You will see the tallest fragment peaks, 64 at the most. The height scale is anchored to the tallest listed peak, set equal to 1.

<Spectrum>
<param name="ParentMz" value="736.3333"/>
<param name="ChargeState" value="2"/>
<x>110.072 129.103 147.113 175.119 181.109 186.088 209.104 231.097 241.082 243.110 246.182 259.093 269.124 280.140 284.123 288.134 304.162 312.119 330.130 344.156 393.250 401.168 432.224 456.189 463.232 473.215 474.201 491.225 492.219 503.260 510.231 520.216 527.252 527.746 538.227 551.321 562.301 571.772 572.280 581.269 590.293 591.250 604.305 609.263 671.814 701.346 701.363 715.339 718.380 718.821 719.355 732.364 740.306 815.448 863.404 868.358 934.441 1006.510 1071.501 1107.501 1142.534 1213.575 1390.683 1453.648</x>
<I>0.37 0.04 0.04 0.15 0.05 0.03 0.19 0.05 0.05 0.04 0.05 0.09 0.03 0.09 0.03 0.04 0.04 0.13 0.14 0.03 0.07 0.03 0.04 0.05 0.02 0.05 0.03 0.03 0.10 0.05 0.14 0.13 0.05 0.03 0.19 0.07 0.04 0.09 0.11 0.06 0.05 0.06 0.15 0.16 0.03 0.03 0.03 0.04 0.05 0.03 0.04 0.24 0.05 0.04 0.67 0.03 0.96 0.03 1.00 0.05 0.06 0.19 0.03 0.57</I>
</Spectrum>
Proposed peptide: EEAAHAMQTAQER
Estimated confidence: 0.99
Modifications: none; Molecular formula: C58H94N20O23S; Calculated mass: 1470.6521 Da; Precursor mass error: -0.1 ppm; Explained intensity: 76%; Backbone bonds with an ion: 12 of 12; Source protein: SPOR domain-containing protein (SRIMR7_29605, A0ABY3Z865); Protein's organism: Streptomyces rimosus; Precursor neutral mass: 1470.652 Da; Order taken from the database: none
Assigned peaks:
immonium H 110.072
y1 175.119
internal AH-CO 181.109
internal AH 209.104
a2 231.097
b2-H2O 241.082
b2 259.093
internal AAH 280.140
y2 304.162
b3-H2O 312.119
b3 330.130
b4 401.168
y3 432.224
y4 503.260
a5 510.231
b5-H2O 520.216
y9-H2O(2+) 527.252
y9-NH3(2+) 527.746
b5 538.227
y10(2+) 571.772
a6 581.269
b6-H2O 591.250
y5 604.305
b6 609.263
y12(2+) 671.814
y6-NH3 715.339
y6 732.364
b7 740.306
y7 863.404
b8 868.358
y8 934.441
y9 1071.501
y10 1142.534
y11 1213.575

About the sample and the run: Sample from Streptomyces rimosus subsp. rimosus. Multi-omics comparison of wild-type Streptomyces rimosus with a classical-mutagenesis oxytetracycline hyperproducer, and a derivative in which the oxytetracycline cluster was deleted, grown in mannitol minimal medium. Label-free proteomes were taken during the oxytetracycline production phase (24 h) in biological triplicates. The runs here are MaxQuant peak-list partitions that each contain spectra from all samples. Proteolysis was carried out with trypsin. Source instrument: Q Exactive HF. Fragment peaks have been charge-reduced to 1+ wherever their charge could be determined.